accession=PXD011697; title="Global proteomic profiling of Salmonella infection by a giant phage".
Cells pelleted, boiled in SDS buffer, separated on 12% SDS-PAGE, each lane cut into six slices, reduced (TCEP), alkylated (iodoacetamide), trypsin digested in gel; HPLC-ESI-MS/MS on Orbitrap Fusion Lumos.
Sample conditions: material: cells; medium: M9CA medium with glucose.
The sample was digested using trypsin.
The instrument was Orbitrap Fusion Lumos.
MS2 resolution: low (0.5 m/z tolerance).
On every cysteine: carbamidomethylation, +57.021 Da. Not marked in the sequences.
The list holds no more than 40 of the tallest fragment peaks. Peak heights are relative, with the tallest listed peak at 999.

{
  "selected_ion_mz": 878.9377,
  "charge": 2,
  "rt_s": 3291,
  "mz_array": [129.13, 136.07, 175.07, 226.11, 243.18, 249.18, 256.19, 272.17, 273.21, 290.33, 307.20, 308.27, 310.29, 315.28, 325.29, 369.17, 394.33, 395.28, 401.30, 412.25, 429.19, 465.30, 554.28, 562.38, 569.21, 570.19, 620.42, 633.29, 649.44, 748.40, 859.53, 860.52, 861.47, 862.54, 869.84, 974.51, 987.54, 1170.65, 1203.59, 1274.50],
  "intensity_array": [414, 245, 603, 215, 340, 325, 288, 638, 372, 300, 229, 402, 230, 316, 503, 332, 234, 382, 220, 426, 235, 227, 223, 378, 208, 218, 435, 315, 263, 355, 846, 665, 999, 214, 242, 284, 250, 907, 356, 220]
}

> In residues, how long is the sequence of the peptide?
16 amino acid residues.

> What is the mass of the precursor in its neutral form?
The value is 1755.861 Da, the product of (m/z − 1.00728) and 2.

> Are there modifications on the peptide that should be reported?
Modifications to report: none.

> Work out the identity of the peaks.
y1 175.07
b3-H2O 307.20
b3-NH3 308.27
b3 325.29
b4-H2O 394.33
b4-NH3 395.28
b4 412.25
b5-H2O 465.30
b6 554.28
y4 562.38
y5 649.44
y7 859.53
p-H2O++ 869.84
y8 987.54
y10 1203.59
y11 1274.50

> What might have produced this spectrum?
{"NPLSAASEQPLSMQQR": "99%"}

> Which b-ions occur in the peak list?
b3, b4 and b6.